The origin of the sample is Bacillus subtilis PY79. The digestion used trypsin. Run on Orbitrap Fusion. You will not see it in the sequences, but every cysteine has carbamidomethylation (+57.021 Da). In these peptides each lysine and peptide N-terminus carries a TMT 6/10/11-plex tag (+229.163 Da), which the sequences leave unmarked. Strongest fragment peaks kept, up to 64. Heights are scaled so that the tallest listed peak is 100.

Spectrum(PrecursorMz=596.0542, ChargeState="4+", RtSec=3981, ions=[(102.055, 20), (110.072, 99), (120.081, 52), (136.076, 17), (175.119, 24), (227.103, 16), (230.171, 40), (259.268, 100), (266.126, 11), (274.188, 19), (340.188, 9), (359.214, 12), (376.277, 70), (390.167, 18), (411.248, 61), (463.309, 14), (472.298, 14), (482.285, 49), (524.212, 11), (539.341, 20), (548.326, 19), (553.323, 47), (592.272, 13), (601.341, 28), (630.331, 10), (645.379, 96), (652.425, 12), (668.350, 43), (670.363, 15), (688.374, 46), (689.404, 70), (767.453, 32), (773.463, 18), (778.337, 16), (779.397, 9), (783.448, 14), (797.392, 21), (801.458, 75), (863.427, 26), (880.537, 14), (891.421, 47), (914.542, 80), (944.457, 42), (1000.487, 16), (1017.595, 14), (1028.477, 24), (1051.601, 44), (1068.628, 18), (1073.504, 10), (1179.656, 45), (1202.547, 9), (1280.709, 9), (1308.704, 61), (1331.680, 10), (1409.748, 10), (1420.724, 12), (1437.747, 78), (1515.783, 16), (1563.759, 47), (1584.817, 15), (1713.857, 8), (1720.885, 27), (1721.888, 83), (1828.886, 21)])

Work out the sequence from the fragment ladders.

The 4+ precursor at m/z 596.0542 corresponds to a neutral mass of 2380.188 Da.

y-ion ladder, read starting at the C-terminus, from H2O plus a proton (19.018):
y1 175.119: +156.101 = R
y2 274.188: +99.069 = V
y3 411.248: +137.060 = H
y4 482.285: +71.037 = A
y5 553.323: +71.038 = A
y6 668.350: +115.027 = possibly D
y7 797.392: +129.042 = E
y8 944.457: +147.065 = F
y9 1073.504: +129.047 = E
y10 1202.547: +129.043 = E
Between the last y ion and the whole peptide (MH+): 1178.65 = a gap (residues unknown)

Series: b; read from: N-terminus; start: a proton (1.007):
b1 359.214: +358.207 = E with the terminal +229.16
b2 472.298: +113.084 = L/I
b3 601.341: +129.043 = E
b4 688.374: +87.033 = S
b5 801.458: +113.084 = L/I
b6 914.542: +113.084 = L/I
b7 1051.601: +137.059 = H
b8 1179.656: +128.055 = Q
b9 1308.704: +129.048 = E
b10 1437.747: +129.043 = E
b11 1584.817: +147.070 = F
b12 1713.857: +129.040 = E
b13 1828.886: +115.029 = possibly D

Partial sequence: ELESLLHQEEFE{115.029}AAHVR. L = Leu or Ile.

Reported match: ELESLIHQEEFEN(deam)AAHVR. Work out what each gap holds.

115.029 = N(deam) (calculated 115.027)
Total: 2380.186 Da calculated, 2380.188 Da from the precursor.

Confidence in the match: very high, 99%
Peak assignments: 102.055: immonium E, 110.072: immonium H, 120.081: immonium F, 175.119: y1, 230.171: cleaved tag, 266.126: internal HQ, 274.188: y2, 359.214: b1, 411.248: y3, 472.298: b2, 482.285: y4, 524.212: internal HQEE, 553.323: y5, 601.341: b3, 668.350: y6, 670.363: b4-H2O, 688.374: b4, 773.463: a5, 783.448: b5-H2O, 797.392: y7, 801.458: b5, 914.542: b6, 944.457: y8, 1051.601: b7, 1073.504: y9, 1179.656: b8, 1202.547: y10, 1280.709: a9, 1308.704: b9, 1409.748: a10, 1420.724: b10-NH3, 1437.747: b10, 1584.817: b11, 1713.857: b12, 1828.886: b13